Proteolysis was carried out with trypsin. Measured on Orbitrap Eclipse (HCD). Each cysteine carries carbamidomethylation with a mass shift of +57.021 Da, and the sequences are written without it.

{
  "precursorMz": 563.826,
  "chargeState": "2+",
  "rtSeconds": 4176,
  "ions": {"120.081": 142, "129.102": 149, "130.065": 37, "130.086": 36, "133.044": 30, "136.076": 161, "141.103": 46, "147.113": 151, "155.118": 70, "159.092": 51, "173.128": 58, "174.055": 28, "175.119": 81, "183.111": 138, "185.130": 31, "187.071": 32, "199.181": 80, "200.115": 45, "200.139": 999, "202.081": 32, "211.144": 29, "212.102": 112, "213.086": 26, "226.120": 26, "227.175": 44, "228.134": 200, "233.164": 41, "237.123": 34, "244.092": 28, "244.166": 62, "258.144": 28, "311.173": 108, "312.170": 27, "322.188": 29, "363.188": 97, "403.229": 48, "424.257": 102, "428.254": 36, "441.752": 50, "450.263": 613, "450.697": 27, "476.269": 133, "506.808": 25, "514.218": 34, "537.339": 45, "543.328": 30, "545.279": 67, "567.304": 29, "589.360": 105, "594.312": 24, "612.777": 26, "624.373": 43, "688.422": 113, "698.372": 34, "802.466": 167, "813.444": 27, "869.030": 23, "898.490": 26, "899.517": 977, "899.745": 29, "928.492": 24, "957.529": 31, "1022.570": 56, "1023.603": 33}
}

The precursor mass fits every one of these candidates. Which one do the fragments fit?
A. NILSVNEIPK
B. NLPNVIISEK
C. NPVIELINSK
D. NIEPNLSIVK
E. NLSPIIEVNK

Final answer: B, NLPNVIISEK. Matched b and y ion counts: 7 for A, 10 for B, 5 for C, 5 for D and 5 for E.

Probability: 0.99
Assigned peaks: y1 +K (147.113), y3 +SE (363.188), y4 +I (476.269), y5 +I (589.360), y6 +V (688.422), y7 +N (802.466), y8 +P (899.517), y8^2 (450.263), y9^2 +L (506.808), b2 +NL (228.134), y1-H2O (129.102), y1-NH3 (130.086), y2-H2O (258.144), y8-NH3^2 (441.752), a2 (200.139), int. II-CO (199.181), int. LP (211.144), int. PN (212.102), int. II (227.175), int. PNV (311.173), int. LPNV (424.257), int. PNVII (537.339), int. PNVIIS (624.373)